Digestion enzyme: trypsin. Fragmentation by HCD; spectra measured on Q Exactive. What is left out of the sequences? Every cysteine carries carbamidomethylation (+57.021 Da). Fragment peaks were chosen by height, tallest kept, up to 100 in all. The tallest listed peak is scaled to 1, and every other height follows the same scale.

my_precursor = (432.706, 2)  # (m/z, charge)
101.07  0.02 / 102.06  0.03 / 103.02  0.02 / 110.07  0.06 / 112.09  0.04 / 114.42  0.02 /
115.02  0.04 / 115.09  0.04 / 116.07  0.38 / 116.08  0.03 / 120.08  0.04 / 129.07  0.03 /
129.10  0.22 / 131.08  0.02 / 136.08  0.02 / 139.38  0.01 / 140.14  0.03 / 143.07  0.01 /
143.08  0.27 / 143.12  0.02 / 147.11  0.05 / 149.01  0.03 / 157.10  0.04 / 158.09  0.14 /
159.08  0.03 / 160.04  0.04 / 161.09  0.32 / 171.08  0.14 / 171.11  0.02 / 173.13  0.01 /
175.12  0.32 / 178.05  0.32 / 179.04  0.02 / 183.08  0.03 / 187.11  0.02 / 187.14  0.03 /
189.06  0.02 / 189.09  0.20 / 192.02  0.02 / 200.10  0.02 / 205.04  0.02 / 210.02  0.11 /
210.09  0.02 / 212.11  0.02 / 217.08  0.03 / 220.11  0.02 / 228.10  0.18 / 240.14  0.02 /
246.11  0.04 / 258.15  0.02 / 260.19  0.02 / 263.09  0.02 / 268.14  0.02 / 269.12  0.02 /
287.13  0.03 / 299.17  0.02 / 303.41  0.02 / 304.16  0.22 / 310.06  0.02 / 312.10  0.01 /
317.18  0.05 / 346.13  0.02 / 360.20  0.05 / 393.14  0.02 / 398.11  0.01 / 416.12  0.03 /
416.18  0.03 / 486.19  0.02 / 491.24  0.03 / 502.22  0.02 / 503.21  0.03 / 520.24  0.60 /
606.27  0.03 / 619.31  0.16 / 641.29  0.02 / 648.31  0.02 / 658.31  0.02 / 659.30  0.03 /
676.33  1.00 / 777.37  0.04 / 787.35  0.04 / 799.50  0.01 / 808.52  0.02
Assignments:
102.06: immonium E
112.09: immonium R-NH3
129.10: int(GV-CO)
131.08: int(TG-CO)
157.10: int(GV)
158.09: y1-NH3
159.08: int(TG)
161.09: a2
171.08: b2-H2O
175.12: y1
187.11: int(VS)
189.09: b2
217.08: int(SE)
228.10: b3-H2O
240.14: int(TGV-H2O)
246.11: b3
258.15: int(TGV)
287.13: y2-NH3
304.16: y2
346.13: int(SEE)
502.22: y4-H2O
503.21: y4-NH3
520.24: y4
619.31: y5
658.31: y6-H2O
659.30: y6-NH3
676.33: y6
777.37: y7
Likeliest peptide: STGVSEER (99%)
Modifications: none | Formula: C33H57N11O16 | Calculated mass: 863.3985 Da | Bonds covered: 6 of 7 | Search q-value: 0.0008 | Precursor neutral mass: 863.397 Da | Order not fixed by the main ion series: S5-E6